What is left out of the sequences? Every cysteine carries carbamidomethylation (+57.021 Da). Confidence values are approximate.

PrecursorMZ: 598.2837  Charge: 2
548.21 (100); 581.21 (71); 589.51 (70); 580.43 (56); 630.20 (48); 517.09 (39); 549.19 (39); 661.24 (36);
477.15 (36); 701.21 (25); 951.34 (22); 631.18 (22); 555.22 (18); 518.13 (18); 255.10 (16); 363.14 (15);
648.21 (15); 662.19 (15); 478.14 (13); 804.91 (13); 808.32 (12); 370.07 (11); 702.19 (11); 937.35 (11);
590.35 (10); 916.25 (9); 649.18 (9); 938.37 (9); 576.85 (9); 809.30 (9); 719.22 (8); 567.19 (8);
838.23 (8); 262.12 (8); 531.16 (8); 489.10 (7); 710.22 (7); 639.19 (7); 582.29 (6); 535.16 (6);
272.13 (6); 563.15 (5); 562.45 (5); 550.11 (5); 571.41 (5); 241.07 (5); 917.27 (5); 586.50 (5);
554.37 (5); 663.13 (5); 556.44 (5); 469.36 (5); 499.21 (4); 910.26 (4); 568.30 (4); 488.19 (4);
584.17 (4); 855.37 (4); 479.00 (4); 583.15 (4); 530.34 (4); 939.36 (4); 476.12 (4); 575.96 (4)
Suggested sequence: EEEFIANTSR
Probability correct: 0.99
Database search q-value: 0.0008; Source protein: Probable hypoxanthine oxidase XdhD (xdhD, Q8XD64); Location: 475-484; Residues the ladder does not order: S9-R10
Labelled peaks:
241.07 b2-H2O
262.12 y2
363.14 y3
370.07 b3-H2O
477.15 y4
478.14 y4 13C
517.09 b4-H2O
518.13 b4-H2O 13C
531.16 y5-NH3
535.16 b4
548.21 y5
549.19 y5 13C
589.51 precursor-H2O 2+
630.20 b5-H2O
631.18 b5-H2O 13C
648.21 b5
661.24 y6
662.19 y6 13C
701.21 b6-H2O
702.19 b6-H2O 13C
719.22 b6
808.32 y7
916.25 b8-H2O
937.35 y8

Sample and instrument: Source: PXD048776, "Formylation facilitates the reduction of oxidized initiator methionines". In terms of species, the sample is from Escherichia coli. Proteolysis was carried out with trypsin. Fragmented by CID. Fragments were measured at unit resolution, so match them within 0.5 m/z.